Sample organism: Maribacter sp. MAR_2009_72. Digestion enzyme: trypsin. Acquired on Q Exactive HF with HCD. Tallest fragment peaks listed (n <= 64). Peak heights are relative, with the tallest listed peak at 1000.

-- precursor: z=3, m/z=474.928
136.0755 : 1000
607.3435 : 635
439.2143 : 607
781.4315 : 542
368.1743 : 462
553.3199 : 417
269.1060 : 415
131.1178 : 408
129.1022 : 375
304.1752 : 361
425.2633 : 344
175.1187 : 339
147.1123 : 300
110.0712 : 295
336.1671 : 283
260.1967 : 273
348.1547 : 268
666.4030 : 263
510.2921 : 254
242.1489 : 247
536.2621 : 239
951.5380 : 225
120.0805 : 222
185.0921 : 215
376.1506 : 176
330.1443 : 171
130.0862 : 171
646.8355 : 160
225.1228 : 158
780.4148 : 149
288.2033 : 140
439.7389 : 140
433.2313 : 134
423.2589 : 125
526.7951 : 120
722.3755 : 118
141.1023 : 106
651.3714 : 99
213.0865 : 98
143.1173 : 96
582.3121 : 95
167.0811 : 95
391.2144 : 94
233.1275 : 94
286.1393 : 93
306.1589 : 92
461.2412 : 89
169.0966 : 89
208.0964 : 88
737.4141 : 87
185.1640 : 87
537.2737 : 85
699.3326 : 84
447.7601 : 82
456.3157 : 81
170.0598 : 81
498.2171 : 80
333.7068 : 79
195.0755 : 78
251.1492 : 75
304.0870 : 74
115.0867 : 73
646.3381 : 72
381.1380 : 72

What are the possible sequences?
LQETGLDIQHIR, 0.99

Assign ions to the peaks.
imm(H) 110.07, y1 175.12, b2-NH3 225.12, b2 242.15, GLD internal 286.14, y2 288.20, y5^2+ 333.71, y6^2+ 391.21, y3 425.26, y7^2+ 447.76, y9^2+ 526.80, y4 553.32, y10-H2O^2+ 582.31, y11-H2O^2+ 646.34, y11-NH3^2+ 646.84, y5 666.40, y6 781.43, y8 951.54
Likely also present: MHVAPYDPSYLK [z=3] - y1 147.11, y2 260.20, b2 269.11, b3 368.17, y3 423.26, b4 439.21, y4 510.29, b5 536.26, y5 607.34, y6 722.38